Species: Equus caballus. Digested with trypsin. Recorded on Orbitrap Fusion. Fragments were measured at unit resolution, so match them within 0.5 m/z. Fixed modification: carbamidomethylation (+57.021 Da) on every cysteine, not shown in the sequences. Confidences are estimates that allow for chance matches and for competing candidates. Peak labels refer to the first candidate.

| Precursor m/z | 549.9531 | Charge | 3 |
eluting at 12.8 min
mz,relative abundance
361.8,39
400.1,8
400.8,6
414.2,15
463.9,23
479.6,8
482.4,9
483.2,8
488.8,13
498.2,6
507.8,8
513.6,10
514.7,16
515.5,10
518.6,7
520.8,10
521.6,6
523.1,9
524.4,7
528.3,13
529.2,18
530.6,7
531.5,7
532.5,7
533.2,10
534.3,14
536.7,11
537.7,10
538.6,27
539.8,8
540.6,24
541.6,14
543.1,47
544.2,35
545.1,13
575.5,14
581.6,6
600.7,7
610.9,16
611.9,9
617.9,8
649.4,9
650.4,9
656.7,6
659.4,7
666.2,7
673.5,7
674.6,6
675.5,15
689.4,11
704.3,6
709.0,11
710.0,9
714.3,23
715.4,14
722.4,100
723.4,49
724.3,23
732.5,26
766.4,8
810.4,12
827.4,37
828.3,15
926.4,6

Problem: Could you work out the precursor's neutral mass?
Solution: From (m/z − 1.00728) × 3 we get 1646.837 Da.

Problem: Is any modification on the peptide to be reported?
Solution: No reportable modification.

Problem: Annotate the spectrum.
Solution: y(6) 722.4, y(6) 2+ 361.8, y(10) 2+ 575.5, y(11) 2+ +A 610.9, y(12) 2+ +E 675.5, y(13) 2+ +N 732.5, b(7) 714.3, b(8) +I 827.4, b(8) 2+ 414.2, b(9) +V 926.4, b(9) 2+ 463.9, y(6)-H2O 704.3, y(6) isotope 723.4, b(8) isotope 828.3

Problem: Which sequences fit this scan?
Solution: SPNEATNIVPQHNVK (prob. 99%)

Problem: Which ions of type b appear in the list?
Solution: b7, b8 and b9.

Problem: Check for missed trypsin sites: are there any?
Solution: Missed sites: 0.